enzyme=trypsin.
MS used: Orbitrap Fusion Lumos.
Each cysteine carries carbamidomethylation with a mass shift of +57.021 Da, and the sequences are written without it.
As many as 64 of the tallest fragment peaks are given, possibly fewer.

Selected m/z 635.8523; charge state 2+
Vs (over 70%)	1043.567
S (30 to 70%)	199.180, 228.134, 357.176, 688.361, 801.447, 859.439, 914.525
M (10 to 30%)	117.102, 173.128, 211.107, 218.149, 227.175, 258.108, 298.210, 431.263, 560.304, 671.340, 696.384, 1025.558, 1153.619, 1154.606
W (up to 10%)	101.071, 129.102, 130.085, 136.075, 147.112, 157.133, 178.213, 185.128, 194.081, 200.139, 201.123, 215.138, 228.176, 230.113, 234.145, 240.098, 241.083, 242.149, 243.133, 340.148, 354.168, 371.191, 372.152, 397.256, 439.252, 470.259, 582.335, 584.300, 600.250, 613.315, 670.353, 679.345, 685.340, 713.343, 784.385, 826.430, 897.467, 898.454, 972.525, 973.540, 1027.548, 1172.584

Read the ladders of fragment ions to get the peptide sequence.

A neutral mass of 1269.690 Da follows from the precursor at m/z 635.8523 with charge 2+.

y series | from C-terminus | start H2O + H+ (19.018):
y1 147.112: +128.094 = K
y2 218.149: +71.037 = A
y4 431.263: +213.114 = maybe G + R, or N + V; order not shown
y5 560.304: +129.041 = E
y6 688.361: +128.057 = Q
y7 801.447: +113.086 = L/I
y8 914.525: +113.078 = L/I
y9 1043.567: +129.042 = E
End of the y ladder to MH+: 227.13 = maybe A + R, or L/I + N, or Q + V; order not shown

b ions read from the N-terminal end; the starting point is a proton (1.007):
b2 228.134: +227.127 = maybe A + R, or L/I + N, or Q + V; order not shown
b3 357.176: +129.042 = E
b4 470.259: +113.083 = L/I

Putting the steps together: [gap 227.127]ELLQE[gap 213.114]AK. This is not a full sequence. Leu and Ile weigh the same, so both are written L.

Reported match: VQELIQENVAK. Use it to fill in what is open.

227.127 = VQ (calculated 227.127)
213.114 = NV (calculated 213.111)
The whole peptide comes to 1269.693 Da, against 1269.690 measured.

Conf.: 0.99
Peaks accounted for: 101.07 (imm Q), 129.10 (y1-H2O), 130.09 (y1-NH3), 147.11 (y1), 199.18 (internal LI-CO), 200.14 (a2), 201.12 (y2-NH3), 211.11 (b2-NH3), 215.14 (internal EL-CO), 218.15 (y2), 227.18 (internal LI), 228.13 (b2), 228.18 (internal LI M+1), 230.11 (internal QE-CO), 240.10 (internal QE-H2O), 242.15 (internal IQ), 243.13 (internal EL), 258.11 (internal QE), 340.15 (b3-NH3), 357.18 (b3), 371.19 (internal QEL), 372.15 (internal QEN), 431.26 (y4), 470.26 (b4), 560.30 (y5), 670.35 (y6-H2O), 671.34 (y6-NH3), 688.36 (y6), 801.45 (y7), 914.53 (y8), 1025.56 (y9-H2O), 1043.57 (y9), 1153.62 (y10-H2O), 1154.61 (y10-NH3)